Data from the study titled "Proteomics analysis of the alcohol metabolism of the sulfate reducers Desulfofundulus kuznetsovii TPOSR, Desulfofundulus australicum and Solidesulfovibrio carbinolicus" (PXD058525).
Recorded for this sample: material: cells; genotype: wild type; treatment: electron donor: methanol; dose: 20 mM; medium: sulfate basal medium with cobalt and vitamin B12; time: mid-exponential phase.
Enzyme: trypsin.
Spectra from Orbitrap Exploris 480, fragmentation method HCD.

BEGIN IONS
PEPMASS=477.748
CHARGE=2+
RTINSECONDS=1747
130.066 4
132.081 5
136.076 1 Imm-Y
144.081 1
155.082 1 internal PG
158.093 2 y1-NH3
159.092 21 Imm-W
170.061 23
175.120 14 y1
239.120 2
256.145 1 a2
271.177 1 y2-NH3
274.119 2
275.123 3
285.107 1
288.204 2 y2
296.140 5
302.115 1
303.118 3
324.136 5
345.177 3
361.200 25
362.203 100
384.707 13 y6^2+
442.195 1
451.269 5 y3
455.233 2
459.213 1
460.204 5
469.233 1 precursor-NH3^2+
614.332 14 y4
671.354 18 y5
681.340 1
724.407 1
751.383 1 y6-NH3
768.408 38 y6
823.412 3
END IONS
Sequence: WPGYYIR, 99%
Modifications: none; Molecular formula: C48H63N11O10; Calculated monoisotopic mass: 953.4759 Da; Stretches of unproven order: none